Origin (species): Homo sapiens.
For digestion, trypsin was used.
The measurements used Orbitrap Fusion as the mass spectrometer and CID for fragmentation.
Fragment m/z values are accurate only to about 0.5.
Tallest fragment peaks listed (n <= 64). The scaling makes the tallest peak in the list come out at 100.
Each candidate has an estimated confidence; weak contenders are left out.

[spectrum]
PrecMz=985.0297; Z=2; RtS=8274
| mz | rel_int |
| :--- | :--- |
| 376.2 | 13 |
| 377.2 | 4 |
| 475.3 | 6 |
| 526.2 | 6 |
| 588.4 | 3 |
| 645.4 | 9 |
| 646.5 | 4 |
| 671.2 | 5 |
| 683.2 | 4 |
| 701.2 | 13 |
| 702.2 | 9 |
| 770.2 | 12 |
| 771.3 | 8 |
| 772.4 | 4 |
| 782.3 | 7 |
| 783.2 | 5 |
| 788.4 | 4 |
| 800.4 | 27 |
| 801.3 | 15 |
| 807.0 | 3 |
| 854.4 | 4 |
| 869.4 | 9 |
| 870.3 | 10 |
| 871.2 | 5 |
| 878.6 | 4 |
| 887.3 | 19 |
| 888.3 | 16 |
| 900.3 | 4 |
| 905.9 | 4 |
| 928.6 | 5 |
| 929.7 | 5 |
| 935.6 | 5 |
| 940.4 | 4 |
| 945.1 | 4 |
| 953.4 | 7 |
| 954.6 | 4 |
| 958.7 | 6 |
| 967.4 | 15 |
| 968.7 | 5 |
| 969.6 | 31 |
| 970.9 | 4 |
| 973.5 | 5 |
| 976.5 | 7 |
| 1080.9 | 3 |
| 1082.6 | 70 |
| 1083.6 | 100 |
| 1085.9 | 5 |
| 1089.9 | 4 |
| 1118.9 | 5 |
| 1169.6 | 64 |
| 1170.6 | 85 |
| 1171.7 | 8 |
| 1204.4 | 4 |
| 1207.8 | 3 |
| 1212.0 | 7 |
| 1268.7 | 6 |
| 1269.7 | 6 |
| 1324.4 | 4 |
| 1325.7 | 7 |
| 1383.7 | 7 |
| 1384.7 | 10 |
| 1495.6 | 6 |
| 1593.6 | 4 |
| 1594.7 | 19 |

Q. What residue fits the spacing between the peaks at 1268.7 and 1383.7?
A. Gap of 115.0 observed, consistent with residue mass 115.0 for aspartate (D).

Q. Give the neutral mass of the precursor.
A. 1968.045 Da, found by subtracting 1.00728 from the m/z and multiplying the difference by 2.

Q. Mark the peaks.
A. 376.2 -> y1 +K[+229.1629], 475.3 -> y2 +V, 588.4 -> y3 +L, 645.4 -> y4 +G, 928.6 -> y6 +PW, 1082.6 -> y8 +PG, 1169.6 -> y9 +S, 1268.7 -> y10 +V, 1383.7 -> y11 +D, 935.6 -> y15(2+), 701.2 -> b6, 800.4 -> b7 +V, 887.3 -> b8 +S, 1324.4 -> b12, 1593.6 -> b15 +GLV, 967.4 -> y7-H2O, 683.2 -> b6-H2O, 782.3 -> b7-H2O, 869.4 -> b8-H2O, 377.2 -> y1 iso1, 646.5 -> y4 iso1, 801.3 -> b7 iso1

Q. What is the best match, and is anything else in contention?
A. {"VEEVEDVSPGPWGLVK[+229.1629]": 0.99}

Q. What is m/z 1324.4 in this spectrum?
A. The identity of the m/z 1324.4 peak is b12: the first 12 residues (VEEVEDVSPGPW), charge 1+.

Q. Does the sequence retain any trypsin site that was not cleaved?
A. No site was missed.

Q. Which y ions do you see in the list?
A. y1, y2, y3, y4, y6, y8, y9, y10, y11 and y15.

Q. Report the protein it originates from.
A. Synemin (SYNM, O15061), residues 770 to 785.